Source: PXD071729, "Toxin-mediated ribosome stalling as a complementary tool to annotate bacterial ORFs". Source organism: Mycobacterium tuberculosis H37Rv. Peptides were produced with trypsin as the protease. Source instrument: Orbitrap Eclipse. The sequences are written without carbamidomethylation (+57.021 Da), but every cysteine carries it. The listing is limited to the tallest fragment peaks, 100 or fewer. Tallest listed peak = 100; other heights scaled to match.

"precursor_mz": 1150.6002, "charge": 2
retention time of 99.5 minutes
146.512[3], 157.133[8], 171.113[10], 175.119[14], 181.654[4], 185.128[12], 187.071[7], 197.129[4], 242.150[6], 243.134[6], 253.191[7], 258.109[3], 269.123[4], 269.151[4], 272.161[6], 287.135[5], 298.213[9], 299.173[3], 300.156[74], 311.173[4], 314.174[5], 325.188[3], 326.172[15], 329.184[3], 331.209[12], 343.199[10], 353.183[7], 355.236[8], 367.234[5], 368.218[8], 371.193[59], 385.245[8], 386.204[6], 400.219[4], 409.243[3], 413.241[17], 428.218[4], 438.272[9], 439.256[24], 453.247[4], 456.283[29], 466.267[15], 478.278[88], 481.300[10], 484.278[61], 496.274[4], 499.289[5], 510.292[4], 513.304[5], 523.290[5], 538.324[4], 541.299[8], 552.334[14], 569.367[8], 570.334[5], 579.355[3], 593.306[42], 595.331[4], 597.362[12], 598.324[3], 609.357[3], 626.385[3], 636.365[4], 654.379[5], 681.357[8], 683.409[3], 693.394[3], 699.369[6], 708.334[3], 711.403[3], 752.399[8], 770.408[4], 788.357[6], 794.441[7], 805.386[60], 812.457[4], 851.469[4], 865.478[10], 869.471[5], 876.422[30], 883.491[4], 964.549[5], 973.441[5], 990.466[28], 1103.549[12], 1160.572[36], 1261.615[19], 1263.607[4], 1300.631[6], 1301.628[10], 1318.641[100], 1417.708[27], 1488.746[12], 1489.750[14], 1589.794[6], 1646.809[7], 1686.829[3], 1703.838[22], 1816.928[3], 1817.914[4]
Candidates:
1) LGELAIGGTAVGTGLNAPDDFGVR: 99%
Elemental formula: C100H162N28O34 | Monoisotopic mass: 2299.1808 Da | Precursor mass error: +2.2 ppm | Bonds covered: 21 of 23 | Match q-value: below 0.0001 | From protein: Fumarate hydratase class II (fumC, P9WN93) | Organism: Mycobacterium tuberculosis | Neutral mass: 2299.186 Da | Order not fixed by the main ion series: L1-G2, G22-V23
Ions assigned:
157.13,int LA-CO
171.11,b2
175.12,y1
185.13,int LA
187.07,int GE
242.15,int AIG
243.13,int EL
272.16,a3
287.14,int GGTA
298.21,int LAI
299.17,int LNA
300.16,b3
314.17,int ELA
329.18,int IGGT
331.21,y3
355.24,int LAIG
371.19,int GELA
385.25,a4
386.20,int TGLN
413.24,b4
456.28,a5
466.27,b5-H2O
478.28,y4
484.28,b5
569.37,a6
579.36,b6-H2O
593.31,y5
597.36,b6
626.39,a7
654.38,b7
683.41,a8
693.39,b8-H2O
708.33,y6
711.40,b8
788.36,y7-NH3
794.44,b9-H2O
805.39,y7
812.46,b9
865.48,b10-H2O
876.42,y8
883.49,b10
964.55,b11-H2O
973.44,y9-NH3
990.47,y9
1103.55,y10
1160.57,y11
1261.62,y12
1300.63,y13-H2O
1301.63,y13-H2O+i
1318.64,y13
1417.71,y14
1488.75,y15
1489.75,y15+i
1589.79,y16
1646.81,y17
1703.84,y18
1816.93,y19